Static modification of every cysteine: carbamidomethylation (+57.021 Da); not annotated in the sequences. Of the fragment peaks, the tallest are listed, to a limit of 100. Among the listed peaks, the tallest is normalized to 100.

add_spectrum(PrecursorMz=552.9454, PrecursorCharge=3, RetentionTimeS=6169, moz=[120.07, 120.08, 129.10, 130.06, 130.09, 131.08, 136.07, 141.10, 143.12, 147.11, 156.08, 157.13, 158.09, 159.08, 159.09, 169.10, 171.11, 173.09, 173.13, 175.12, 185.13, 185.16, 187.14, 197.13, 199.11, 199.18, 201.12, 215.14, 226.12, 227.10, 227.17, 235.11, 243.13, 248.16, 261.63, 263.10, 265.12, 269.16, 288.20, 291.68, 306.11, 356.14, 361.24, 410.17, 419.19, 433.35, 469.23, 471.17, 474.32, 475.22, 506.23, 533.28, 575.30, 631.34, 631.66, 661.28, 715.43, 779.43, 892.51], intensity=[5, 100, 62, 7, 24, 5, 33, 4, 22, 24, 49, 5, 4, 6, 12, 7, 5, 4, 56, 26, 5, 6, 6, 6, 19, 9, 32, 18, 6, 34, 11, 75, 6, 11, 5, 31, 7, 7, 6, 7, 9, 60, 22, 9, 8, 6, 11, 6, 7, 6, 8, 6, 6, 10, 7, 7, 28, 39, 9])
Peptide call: DFFPEEISAM(+15.99)ILTK - 99%
PTMs: oxidation on M10
Molecular formula: C76H117N15O24S
Error: +1.6 ppm
Explained intensity: 51%
Bonds covered: 8 of 13
Observed mass: 1655.814 Da
Marked peaks:
imm F: 120.08
y1-H2O: 129.10
y1-NH3: 130.09
y1: 147.11
a2: 235.11
y2: 248.16
b2: 263.10
SAM(+15.99) internal: 306.11
PEE internal: 356.14
y3: 361.24
b3: 410.17
ISAM(+15.99) internal: 419.19
PEEI internal: 469.23
y4: 474.32
y7-CH4SO: 715.43
y7: 779.43
y8: 892.51

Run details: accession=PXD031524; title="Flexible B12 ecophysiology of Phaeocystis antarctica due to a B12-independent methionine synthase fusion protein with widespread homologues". Biological source: Phaeocystis antarctica. The protease used was trypsin. Instrument = Q Exactive.